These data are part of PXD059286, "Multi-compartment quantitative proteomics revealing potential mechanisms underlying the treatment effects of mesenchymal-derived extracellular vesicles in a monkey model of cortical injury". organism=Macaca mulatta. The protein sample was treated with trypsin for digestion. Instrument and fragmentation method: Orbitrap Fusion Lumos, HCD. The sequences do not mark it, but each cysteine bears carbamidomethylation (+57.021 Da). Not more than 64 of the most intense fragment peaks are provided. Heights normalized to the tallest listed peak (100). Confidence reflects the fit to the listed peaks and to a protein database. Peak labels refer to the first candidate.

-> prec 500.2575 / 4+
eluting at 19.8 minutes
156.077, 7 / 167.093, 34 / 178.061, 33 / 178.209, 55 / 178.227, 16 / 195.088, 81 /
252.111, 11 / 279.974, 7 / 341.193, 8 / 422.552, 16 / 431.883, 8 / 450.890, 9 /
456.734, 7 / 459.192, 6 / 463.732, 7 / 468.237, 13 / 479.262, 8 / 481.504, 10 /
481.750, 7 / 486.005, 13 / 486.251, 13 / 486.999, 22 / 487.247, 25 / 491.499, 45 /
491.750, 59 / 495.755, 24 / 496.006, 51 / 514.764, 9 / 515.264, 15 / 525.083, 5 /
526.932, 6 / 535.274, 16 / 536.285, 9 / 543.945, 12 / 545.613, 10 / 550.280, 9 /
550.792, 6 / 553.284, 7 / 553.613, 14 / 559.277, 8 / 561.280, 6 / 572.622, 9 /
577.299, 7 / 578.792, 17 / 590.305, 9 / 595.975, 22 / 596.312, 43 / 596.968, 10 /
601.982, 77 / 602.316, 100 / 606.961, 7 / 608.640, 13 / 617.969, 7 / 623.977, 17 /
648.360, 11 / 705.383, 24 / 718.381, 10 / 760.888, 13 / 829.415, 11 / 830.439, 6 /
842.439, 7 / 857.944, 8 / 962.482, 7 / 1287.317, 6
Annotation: 341.19 is y3, 535.27 is y5, 648.36 is y6, 705.38 is y7, 842.44 is y8, 601.98 is y17 3+, 486.01 is y18 4+, 195.09 is b2, 252.11 is b3, 514.76 is b10 2+, 578.79 is b11 2+, 431.88 is b12 3+, 450.89 is b13 3+, 760.89 is b15 2+, 829.42 is b16 2+, 553.28 is b16 3+, 617.97 is b18 3+, 962.48 is y18-NH3 2+, 167.09 is a2, 495.76 is precursor-H2O 4+, 496.01 is precursor-NH3 4+, 486.25 is y18 4+ iso1, 602.32 is y17 3+ iso1
Candidates: {"GHGLGRGHQQQHGLGHGHK": "99%"}
Cleavages seen: 11 of 18
Neutral mass: 1997.001 Da
Order not fixed by the main ion series: L4-Q10, G17-H18